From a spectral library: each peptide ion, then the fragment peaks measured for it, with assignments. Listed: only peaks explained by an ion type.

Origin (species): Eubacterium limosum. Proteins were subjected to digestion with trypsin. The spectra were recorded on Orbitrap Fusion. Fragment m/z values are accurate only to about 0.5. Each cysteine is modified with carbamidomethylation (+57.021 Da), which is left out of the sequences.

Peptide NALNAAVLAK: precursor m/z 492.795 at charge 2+
- (158.1,15%) [a2]
- (186.1,23%) [b2]
- (218.2,10%) [y2]
- (271.1,10%) [a3]
- (281.2,5%) [b3-H2O]
- (299.2,44%) [b3]
- (331.3,15%) [y3]
- (396.2,3%) [b4-NH3]
- (430.3,8%) [y4]
- (435.7,11%) [y9++]
- (501.4,12%) [y5]
- (572.4,21%) [y6]
- (573.3,7%) [y6 13C]
- (637.4,15%) [b7-NH3]
- (654.4,9%) [b7]
- (686.4,100%) [y7]
- (687.3,32%) [y7 13C]
- (750.4,6%) [b8-NH3]
- (767.4,8%) [b8]
- (782.5,3%) [y8-NH3]
- (799.5,91%) [y8]
- (800.5,41%) [y8 13C]
- (821.5,9%) [b9-NH3]
- (838.6,9%) [b9]
ID confidence: 0.99

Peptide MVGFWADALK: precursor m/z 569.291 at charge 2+
- (203.1,20%) [a2]
- (231.1,18%) [b2]
- (288.1,6%) [b3]
- (331.3,3%) [y3]
- (407.3,10%) [a4]
- (435.2,9%) [b4]
- (446.3,4%) [y4]
- (517.3,9%) [y5]
- (560.5,19%) [prec-H2O++]
- (621.2,4%) [b5]
- (703.4,27%) [y6]
- (704.4,14%) [y6 13C]
- (850.5,5%) [y7]
- (851.4,3%) [y7 13C]
- (907.5,100%) [y8]
- (908.5,47%) [y8 13C]
- (991.6,5%) [b9]
- (1006.6,6%) [y9]
ID confidence: 0.99